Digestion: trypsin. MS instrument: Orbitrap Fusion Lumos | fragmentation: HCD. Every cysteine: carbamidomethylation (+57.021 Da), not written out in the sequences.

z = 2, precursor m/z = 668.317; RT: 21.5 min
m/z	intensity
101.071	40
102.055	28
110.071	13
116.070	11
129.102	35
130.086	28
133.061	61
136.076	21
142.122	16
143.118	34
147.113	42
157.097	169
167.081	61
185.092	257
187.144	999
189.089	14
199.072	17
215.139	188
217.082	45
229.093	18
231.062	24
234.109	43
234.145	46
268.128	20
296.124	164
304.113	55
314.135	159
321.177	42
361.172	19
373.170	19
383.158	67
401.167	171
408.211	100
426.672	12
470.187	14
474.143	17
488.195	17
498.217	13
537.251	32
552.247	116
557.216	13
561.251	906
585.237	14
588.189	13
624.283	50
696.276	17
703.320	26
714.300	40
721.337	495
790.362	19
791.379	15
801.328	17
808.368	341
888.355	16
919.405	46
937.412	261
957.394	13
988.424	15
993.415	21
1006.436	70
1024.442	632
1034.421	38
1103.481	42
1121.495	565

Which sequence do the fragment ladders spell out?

Precursor m/z 668.317 at 2+ works out to 1334.619 Da neutral mass.

y-ion series, C-terminus onward, starting at 19.018 (water plus a proton):
y1 147.113: +128.095 = K
y2 234.145: +87.032 = S
y3 321.177: +87.032 = S
y4 408.211: +87.034 = S
y5 537.251: +129.040 = E
y6 624.283: +87.032 = S
y7 721.337: +97.054 = P
y8 808.368: +87.031 = S
y9 937.412: +129.044 = E
y10 1024.442: +87.030 = S
y11 1121.495: +97.053 = P
From the final y ion to the full peptide (MH+): 214.13 = a mass that would fit L/I + T

That gives <214.13>PSESPSESSSK; these steps do not settle the rest.

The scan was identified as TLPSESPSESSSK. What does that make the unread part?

Gap 214.13 -> TL (214.132)
The whole peptide comes to 1334.620 Da, against 1334.619 measured.

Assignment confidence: secure
Peak annotations: 102.055 imm. E, 129.102 y1-H2O, 130.086 y1-NH3, 147.113 y1, 157.097 internal PS-CO, 167.081 internal PS-H2O, 185.092 internal PS, 187.144 a2, 189.089 internal SE-CO, 199.072 internal SE-H2O, 215.139 b2, 217.082 internal SE, 234.145 y2, 296.124 internal PSE-H2O, 304.113 internal SES, 314.135 internal PSE, 321.177 y3, 361.172 y7(2+), 401.167 internal PSES, 408.211 y4, 488.195 internal PSESS, 498.217 internal PSESP, 537.251 y5, 552.247 y11-H2O(2+), 561.251 y11(2+), 624.283 y6, 703.320 y7-H2O, 721.337 y7, 790.362 y8-H2O, 808.368 y8, 919.405 y9-H2O, 937.412 y9, 1006.436 y10-H2O, 1024.442 y10, 1103.481 y11-H2O, 1121.495 y11